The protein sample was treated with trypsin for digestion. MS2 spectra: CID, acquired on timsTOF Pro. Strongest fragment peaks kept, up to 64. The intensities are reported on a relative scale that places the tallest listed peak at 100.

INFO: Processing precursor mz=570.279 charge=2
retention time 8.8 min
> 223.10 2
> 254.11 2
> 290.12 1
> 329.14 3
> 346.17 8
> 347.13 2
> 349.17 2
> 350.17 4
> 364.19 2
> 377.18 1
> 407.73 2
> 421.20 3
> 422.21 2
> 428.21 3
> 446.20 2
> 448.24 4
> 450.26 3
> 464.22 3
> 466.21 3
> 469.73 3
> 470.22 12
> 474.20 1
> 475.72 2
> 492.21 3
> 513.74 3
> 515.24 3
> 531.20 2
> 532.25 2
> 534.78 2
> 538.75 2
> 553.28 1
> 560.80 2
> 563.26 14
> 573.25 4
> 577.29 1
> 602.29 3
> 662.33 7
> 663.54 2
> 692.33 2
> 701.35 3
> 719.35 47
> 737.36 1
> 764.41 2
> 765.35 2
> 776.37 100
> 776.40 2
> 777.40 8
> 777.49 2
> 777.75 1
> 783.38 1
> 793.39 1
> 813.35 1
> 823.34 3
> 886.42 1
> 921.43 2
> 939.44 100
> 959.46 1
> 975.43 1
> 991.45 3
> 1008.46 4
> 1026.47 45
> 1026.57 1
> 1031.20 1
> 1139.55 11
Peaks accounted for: internal-GGVD = 329.14; b3-18 = 346.17; y3 = 349.17; b3 = 364.19; b4 = 421.20; y4 = 448.24; y9^2 = 470.22; y10^2 = 513.74; y5 = 563.26; b6 = 577.29; y6 = 662.33; b7 = 692.33; y7-18 = 701.35; y7 = 719.35; y8 = 776.37; y9-18 = 921.43; y9 = 939.44; b10-18 = 975.43; y10-18 = 1008.46; y10 = 1026.47; parent = 1139.55
Proposed peptide: LSYGGVDVSDK, confident, 99%
Theoretical neutral mass: 1138.5506 Da | Explained intensity: 80% | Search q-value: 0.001 | Neutral mass: 1138.543 Da | Residues the ladder does not order: S9-K11